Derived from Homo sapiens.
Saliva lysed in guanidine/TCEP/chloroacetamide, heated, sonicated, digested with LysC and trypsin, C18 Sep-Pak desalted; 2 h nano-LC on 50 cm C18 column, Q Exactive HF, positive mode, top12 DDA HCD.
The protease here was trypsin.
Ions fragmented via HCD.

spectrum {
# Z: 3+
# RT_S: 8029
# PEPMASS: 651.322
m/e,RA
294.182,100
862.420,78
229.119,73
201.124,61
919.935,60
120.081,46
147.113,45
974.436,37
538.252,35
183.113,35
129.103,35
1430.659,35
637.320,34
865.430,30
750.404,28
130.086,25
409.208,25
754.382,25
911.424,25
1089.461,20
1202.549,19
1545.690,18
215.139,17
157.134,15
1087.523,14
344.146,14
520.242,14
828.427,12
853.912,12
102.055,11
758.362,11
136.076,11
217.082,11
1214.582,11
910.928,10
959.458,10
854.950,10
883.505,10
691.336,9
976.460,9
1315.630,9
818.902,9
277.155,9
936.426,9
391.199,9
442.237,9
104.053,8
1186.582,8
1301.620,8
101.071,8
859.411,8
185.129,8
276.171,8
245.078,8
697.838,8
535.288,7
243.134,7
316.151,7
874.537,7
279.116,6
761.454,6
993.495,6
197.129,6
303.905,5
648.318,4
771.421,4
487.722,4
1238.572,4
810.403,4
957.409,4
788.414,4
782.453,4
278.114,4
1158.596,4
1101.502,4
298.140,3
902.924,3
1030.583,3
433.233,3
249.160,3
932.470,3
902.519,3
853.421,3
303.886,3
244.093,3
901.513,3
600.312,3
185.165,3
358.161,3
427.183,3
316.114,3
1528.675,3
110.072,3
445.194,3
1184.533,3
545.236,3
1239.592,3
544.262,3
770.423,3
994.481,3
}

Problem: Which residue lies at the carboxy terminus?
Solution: That is lysine (K).

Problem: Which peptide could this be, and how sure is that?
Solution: LDSELRNMQDLVEDFK (0.99)

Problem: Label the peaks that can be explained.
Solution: 294.182 y2; 862.420 y14++; 229.119 b2; 201.124 a2; 919.935 y15++; 120.081 imm. F; 147.113 y1; 538.252 y4; 129.103 y1-H2O; 637.320 y5; 865.430 y7; 750.404 y6; 130.086 y1-NH3; 409.208 y3; 754.382 y12++; 911.424 y15-NH3++; 1202.549 b10; 215.139 internal EL-CO; 1087.523 b9; 344.146 internal VED; 520.242 y4-H2O; 828.427 b7; 853.912 y14-NH3++; 102.055 imm. E; 217.082 internal SE; 910.928 y15-H2O++; 959.458 b8; 976.460 y8-NH3; 1315.630 b11; 818.902 y13++; 277.155 y2-NH3; 391.199 y3-H2O; 104.053 imm. M; 101.071 imm. Q; 276.171 y2-H2O; 245.078 internal ED; 697.838 y11++; 243.134 internal EL; 316.151 b3; 993.495 y8; 1238.572 y10; 298.140 b3-H2O; 853.421 y14-H2O++; 244.093 internal QD; 427.183 b4-H2O; 445.194 b4; 1184.533 b10-H2O; 544.262 b9++

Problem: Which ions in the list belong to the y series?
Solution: y1, y2, y3, y4, y5, y6, y7, y8, y10, y11, y12, y13, y14 and y15.

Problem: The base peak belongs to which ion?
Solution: m/z 294.182 is identified as y2, representing the last 2 residues (FK), charge 1+.